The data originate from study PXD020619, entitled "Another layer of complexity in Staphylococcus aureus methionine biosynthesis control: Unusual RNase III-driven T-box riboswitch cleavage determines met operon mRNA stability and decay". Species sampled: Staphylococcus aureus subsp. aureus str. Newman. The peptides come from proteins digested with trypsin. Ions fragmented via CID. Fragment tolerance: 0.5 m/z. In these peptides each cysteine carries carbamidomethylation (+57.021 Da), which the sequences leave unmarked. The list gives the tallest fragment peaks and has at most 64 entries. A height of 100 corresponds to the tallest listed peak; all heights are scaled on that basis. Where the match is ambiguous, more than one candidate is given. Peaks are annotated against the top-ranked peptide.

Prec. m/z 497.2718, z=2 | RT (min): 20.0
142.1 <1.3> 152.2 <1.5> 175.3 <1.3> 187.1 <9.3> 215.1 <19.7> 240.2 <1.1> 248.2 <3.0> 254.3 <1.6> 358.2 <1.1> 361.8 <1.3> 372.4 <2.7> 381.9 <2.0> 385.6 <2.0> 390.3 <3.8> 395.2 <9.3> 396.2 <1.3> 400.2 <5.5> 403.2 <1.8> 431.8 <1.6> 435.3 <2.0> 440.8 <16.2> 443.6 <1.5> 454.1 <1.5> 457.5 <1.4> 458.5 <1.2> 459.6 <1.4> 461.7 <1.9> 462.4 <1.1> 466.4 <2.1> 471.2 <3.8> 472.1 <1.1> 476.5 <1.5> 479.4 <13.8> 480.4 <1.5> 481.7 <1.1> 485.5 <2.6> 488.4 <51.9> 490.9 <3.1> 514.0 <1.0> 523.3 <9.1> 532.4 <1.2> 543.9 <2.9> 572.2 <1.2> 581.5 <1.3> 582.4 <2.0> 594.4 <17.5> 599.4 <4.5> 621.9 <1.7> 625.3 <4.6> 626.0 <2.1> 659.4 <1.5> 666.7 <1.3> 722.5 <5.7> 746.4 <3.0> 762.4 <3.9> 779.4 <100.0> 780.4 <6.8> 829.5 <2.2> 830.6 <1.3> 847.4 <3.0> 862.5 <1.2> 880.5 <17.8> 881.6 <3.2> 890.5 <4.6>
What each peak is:
248.2 → y2
395.2 → y3
523.3 → y4
594.4 → y5
722.5 → y6
779.4 → y7
390.3 → y7^2+
880.5 → y8
440.8 → y8^2+
215.1 → b2
400.2 → b4
471.2 → b5
599.4 → b6
746.4 → b7
847.4 → b8
762.4 → y7-NH3
582.4 → b6-NH3
829.5 → b8-H2O
187.1 → a2
488.4 → p-H2O^2+
396.2 → y3 M+1
472.1 → b5 M+1
780.4 → y7 M+1
830.6 → b8-H2O M+1
881.6 → y8 M+1
Suggested sequence: ITGQAQFTK (almost certain)
Modified residues: none; Calculated mass: 992.5291 Da; Precursor mass error: -0.0 ppm; Bonds covered: 8 of 8; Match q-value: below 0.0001; Protein: Uncharacterized protein (NWMN_0272, A0A0H3K6Q0); Organism: Staphylococcus aureus; Neutral mass: 992.529 Da